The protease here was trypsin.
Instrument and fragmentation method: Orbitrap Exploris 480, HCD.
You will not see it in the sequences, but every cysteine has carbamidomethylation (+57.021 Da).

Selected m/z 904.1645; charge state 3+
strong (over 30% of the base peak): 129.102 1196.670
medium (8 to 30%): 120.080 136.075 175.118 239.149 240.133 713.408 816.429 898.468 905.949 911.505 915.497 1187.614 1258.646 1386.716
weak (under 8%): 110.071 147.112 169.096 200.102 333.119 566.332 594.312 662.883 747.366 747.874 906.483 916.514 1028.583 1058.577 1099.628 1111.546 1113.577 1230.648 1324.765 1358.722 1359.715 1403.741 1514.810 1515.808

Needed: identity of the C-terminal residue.
R = arginine.

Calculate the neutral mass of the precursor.
2709.472 Da, where the mass equals 3 times (m/z − 1.00728).

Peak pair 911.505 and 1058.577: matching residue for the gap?
A gap of 147.072 fits phenylalanine (F), residue mass 147.068.

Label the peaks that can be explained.
1196.67 → y_11
713.41 → b_6
1386.72 → b_12
120.08 → Imm-F
1258.65 → b_11
1187.61 → b_10
816.43 → y_7
915.50 → y_8
175.12 → y_1
911.51 → b_8
898.47 → y_8-NH3
1099.63 → y_10
1058.58 → b_9
594.31 → b_10++
1028.58 → y_9
1359.72 → a_12 iso1
1515.81 → b_13 iso1
1324.77 → y_12
169.10 → PA internal
1358.72 → a_12
1514.81 → b_13
200.10 → AQ internal
566.33 → b_5
662.88 → y_12++

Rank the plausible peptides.
RPAQLFPTFEAQKPALVNALTNQR
Confidence: secure
Runners-up: none

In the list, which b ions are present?
b5, b6, b8, b9, b10, b11, b12 and b13.

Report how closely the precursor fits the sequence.
The error is +0.1 ppm relative to the theoretical m/z of 904.1644.

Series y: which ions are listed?
y1, y7, y8, y9, y10, y11 and y12.

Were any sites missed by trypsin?
Count: 0.